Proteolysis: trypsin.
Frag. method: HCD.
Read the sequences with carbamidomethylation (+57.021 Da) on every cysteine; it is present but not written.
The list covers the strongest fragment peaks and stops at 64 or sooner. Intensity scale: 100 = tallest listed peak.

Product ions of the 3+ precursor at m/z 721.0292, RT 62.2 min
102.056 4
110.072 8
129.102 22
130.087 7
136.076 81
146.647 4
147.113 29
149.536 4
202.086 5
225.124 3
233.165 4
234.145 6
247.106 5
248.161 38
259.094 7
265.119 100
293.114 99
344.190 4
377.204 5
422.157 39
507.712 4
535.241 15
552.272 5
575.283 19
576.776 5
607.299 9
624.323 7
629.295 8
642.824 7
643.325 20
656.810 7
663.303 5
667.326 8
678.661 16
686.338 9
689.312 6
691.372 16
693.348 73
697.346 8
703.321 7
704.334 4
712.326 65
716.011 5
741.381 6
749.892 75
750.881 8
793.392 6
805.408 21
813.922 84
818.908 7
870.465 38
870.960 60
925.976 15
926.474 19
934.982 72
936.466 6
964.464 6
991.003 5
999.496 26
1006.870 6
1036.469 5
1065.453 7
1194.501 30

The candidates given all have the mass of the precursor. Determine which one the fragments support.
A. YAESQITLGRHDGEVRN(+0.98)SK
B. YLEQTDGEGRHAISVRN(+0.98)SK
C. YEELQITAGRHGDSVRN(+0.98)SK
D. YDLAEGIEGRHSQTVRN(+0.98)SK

C, i.e. YEELQITAGRHGDSVRN(+0.98)SK. Matches among the b and y ions: 5 for A, 5 for B, 16 for C and 4 for D.

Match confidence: confident
Peak labels: [(102.056, "Imm-E"), (110.072, "Imm-H"), (129.102, "y1-18"), (130.087, "y1-17"), (136.076, "Imm-Y"), (147.113, "y1"), (234.145, "y2"), (259.094, "int. EE"), (265.119, "a2"), (293.114, "b2"), (422.157, "b3"), (535.241, "b4"), (607.299, "y11^2+"), (642.824, "y12^2+"), (663.303, "b5"), (691.372, "y6"), (693.348, "y13^2+"), (741.381, "y14-17^2+"), (749.892, "y14^2+"), (805.408, "y15-17^2+"), (813.922, "y15^2+"), (870.465, "y16^2+"), (870.960, "y16^2+ isotope"), (925.976, "y17-18^2+"), (926.474, "y17-17^2+"), (934.982, "y17^2+"), (964.464, "b17^2+"), (991.003, "y18-17^2+"), (999.496, "y18^2+")]